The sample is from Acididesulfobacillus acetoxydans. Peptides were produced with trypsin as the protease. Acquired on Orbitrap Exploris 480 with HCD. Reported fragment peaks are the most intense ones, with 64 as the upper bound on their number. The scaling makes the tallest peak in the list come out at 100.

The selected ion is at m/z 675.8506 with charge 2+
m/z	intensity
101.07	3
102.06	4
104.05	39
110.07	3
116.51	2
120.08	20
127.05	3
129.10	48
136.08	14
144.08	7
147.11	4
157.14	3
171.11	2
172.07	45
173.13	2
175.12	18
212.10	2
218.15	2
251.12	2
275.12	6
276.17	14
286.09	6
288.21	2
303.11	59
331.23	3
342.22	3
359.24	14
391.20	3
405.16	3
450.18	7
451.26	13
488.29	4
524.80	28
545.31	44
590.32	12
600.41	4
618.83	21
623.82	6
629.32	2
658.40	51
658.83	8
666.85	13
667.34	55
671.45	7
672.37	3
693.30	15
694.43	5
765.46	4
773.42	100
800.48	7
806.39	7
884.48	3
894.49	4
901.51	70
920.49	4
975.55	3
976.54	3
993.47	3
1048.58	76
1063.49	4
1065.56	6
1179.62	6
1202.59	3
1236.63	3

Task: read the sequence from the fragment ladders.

The 2+ precursor at m/z 675.8506 corresponds to a neutral mass of 1349.687 Da.

Starting from water plus a proton (19.018), the y series reads from the C-terminus:
y1 175.12: +156.10 = R
y2 288.21: +113.09 = L/I
y3 359.24: +71.03 = A
y4 488.29: +129.05 = E
y5 545.31: +57.02 = G
y7 773.42: +228.11 = a gap consistent with D + L/I, or E + V, or M + P
y8 901.51: +128.09 = K
y9 1048.58: +147.07 = F
y10 1179.62: +131.04 = M
Step from the last y ion to MH+: 171.07 = a gap consistent with G + N

b ladder, read from the N-terminal end, beginning with a proton (1.007):
b2 172.07: +171.06 = a gap consistent with G + N
b3 303.11: +131.04 = M
b4 450.18: +147.07 = F
b ion 806.39: +356.21 = a gap, not read here
b ion 1063.49: +257.10 = a gap consistent with A + W, or E + Q
How far from the last b ion to MH+ minus water? 269.19 = a gap consistent with L/I + R

Sequence with mass gaps: <171.06>MFK<228.11>GEALR. Each L may be isoleucine.

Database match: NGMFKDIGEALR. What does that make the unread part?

NG accounts for the 171.06 gap (calc. 171.064).
DI accounts for the 228.11 gap (calc. 228.111).
Total: 1349.676 Da calculated, 1349.687 Da from the precursor.

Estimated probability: 0.99
What each peak is:
175.12,y1
288.21,y2
359.24,y3
488.29,y4
545.31,y5
773.42,y7
901.51,y8
451.26,y8²⁺
1048.58,y9
524.80,y9²⁺
1179.62,y10
590.32,y10²⁺
618.83,y11²⁺
172.07,b2
303.11,b3
450.18,b4
806.39,b7
1063.49,b10
342.22,y3-NH3
884.48,y8-NH3
286.09,b3-NH3
144.08,a2
275.12,a3
666.85,precursor-H2O²⁺
667.34,precursor-NH3²⁺
171.11,int. IG
276.17,int. FK
391.20,int. FKD
102.06,E immonium
104.05,M immonium
120.08,F immonium